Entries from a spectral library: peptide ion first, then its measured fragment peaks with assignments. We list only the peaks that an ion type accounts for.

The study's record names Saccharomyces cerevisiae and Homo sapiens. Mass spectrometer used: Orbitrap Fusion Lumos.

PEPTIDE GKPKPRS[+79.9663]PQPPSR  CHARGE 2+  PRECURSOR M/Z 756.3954
175.119	3	y1
186.124	1	b2
226.156	5	internal KP
438.248	1	y4-18
439.232	2	y4-17
456.258	16	y4
551.266	2	y9^2
614.851	6	y11-98^2
655.328	1	y11-17^2
663.839	4	y11^2
664.427	1	b6
681.370	15	y6
707.409	100	p-98^2
733.449	10	b7-98
747.392	4	p-18^2
747.891	6	p-17^2
750.390	1	y7-98
958.560	3	b9-98
1003.546	2	y9-98
1056.538	7	b9
1101.526	2	y9
Chance of being right: 0.99

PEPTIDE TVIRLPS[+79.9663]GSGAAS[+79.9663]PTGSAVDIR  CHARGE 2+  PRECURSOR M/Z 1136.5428
173.129	7	a2
175.119	18	y1
201.124	7	b2
271.177	4	y2-17
288.204	80	y2
403.231	5	y3
470.310	13	b4
555.399	8	a5
583.396	16	b5
660.366	3	y6
717.391	8	y7
749.470	13	b7-98
806.490	4	b8-98
915.492	48	y9
1087.554	100	p-98^2
1092.629	4	b12-98
1126.588	3	y12-98
1190.604	3	b12
1259.617	14	b13-98
1327.655	8	y15-98
1425.643	3	y15
1591.719	6	y17-98
1886.901	17	b20-98
Chance of being right: 0.95